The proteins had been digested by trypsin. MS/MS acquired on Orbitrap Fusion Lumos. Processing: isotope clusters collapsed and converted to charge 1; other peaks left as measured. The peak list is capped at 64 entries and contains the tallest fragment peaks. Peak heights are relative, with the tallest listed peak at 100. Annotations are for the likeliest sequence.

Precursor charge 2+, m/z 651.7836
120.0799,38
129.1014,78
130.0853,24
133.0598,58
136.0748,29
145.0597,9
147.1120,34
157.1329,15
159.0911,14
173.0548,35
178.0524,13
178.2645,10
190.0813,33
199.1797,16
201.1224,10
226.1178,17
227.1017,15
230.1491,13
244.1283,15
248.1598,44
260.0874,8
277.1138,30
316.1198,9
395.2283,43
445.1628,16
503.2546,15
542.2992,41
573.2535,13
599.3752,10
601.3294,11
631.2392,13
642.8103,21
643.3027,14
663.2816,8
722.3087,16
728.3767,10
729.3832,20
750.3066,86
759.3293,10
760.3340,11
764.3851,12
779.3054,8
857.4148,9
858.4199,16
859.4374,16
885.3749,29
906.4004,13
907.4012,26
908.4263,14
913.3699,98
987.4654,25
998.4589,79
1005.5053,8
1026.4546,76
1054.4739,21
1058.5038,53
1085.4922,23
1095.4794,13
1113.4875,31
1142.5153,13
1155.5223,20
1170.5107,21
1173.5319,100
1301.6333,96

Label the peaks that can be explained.
120.08 (Imm-F), 133.06 (y1+), 136.07 (Imm-Y), 173.05 (y2-NH3+), 190.08 (y2+), 260.09 (y3-NH3+), 277.11 (y3+), 722.31 (a6+), 750.31 (b6+), 885.37 (a7+), 913.37 (b7+), 998.46 (a8+), 1026.45 (b8+), 1085.49 (a9+), 1095.48 (b9-H2O+), 1113.49 (b9+), 1142.52 (a10+), 1170.51 (b10+)

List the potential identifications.
DRDFSEYLSGN (0.99)

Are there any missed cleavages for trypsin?
Yes: after R2 (1 in all).

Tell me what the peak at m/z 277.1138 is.
Peak m/z 277.1138 -> y3+: the last 3 residues (SGN), charge 1+.